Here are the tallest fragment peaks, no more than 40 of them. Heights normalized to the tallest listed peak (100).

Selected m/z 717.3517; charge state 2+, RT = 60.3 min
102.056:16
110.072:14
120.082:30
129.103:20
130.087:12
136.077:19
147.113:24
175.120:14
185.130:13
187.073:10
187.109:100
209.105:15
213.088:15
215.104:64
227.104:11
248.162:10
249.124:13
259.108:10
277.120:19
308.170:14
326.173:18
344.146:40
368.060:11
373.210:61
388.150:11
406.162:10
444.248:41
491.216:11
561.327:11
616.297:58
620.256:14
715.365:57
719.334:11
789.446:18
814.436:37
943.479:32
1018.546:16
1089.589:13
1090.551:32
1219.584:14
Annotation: 147.11 [y1] | 373.21 [y3] | 444.25 [y4] | 616.30 [y6] | 715.37 [y7] | 814.44 [y8] | 943.48 [y9] | 1090.55 [y10] | 1219.58 [y11] | 215.10 [b2] | 344.15 [b3] | 491.22 [b4] | 620.26 [b5] | 719.33 [b6] | 129.10 [y1-H2O] | 130.09 [y1-NH3] | 187.11 [a2] | 187.07 [int. DA] | 227.10 [int. PE] | 249.12 [int. EF-CO] | 259.11 [int. EF-H2O] | 277.12 [int. EF] | 388.15 [int. EFE-H2O] | 406.16 [int. EFE] | 102.06 [immonium E] | 120.08 [immonium F]
Peptide: DVEFEVVGDAPEK [99%]
Chemical formula: C63H96N14O24
Monoisotopic mass: 1432.6722 Da
Precursor error: +11.6 ppm
Explained intensity: 79%
Backbone bonds with an ion: 9 of 12
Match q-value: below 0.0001
Taxon: Homo sapiens
Measured neutral mass: 1432.689 Da

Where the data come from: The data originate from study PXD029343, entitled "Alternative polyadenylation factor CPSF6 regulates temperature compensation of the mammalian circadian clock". Source organism: Homo sapiens. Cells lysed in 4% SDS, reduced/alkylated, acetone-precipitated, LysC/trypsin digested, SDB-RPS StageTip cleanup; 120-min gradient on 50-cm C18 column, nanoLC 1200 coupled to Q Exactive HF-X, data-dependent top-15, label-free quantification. The sample: strain: U-2 OS; material: cells. For digestion, trypsin was used. Fragmentation by HCD.